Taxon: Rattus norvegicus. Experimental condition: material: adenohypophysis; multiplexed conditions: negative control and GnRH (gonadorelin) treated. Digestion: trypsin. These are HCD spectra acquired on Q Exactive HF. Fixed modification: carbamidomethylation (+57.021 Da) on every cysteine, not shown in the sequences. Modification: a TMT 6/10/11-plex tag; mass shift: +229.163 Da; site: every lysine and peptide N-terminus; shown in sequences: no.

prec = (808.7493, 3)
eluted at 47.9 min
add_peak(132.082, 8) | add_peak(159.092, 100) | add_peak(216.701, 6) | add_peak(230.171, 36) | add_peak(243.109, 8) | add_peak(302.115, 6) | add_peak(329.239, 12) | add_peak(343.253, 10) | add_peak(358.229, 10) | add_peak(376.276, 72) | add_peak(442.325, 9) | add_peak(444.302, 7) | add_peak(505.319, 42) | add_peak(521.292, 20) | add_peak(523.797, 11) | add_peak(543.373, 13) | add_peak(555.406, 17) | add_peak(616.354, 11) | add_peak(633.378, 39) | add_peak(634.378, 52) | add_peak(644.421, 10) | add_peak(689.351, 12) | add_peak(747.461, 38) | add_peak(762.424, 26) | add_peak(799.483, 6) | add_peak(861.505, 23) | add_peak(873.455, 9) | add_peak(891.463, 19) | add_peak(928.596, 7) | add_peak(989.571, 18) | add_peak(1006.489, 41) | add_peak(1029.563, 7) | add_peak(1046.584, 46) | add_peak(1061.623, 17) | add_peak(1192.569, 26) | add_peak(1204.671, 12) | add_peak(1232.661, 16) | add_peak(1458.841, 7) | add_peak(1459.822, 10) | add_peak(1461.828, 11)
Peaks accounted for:
y1: 376.276
y2: 505.319
y3: 633.378
y4: 762.424
y5: 891.463
y6: 1006.489
y7: 1192.569
b1: 358.229
b2: 521.292
b3: 634.378
b4: 747.461
b5: 861.505
b6: 989.571
b7: 1046.584
b8: 1232.661
y5-H2O: 873.455
b7-NH3: 1029.563
a8: 1204.671
internal-NQ: 243.109
internal-WD: 302.115
Imm-W: 159.092
whole tag: 230.171
Top hit: QYLLNQGWWDEEQEK
Conf.: high, 99%
Error: +4.0 ppm; Share of listed intensity explained: 78%; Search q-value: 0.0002; From protein: 2-oxoisovalerate dehydrogenase subunit alpha, mitochondrial (Bckdha, P11960); Organism: Rattus norvegicus; Precursor neutral mass: 2423.226 Da; Stretches of unproven order: none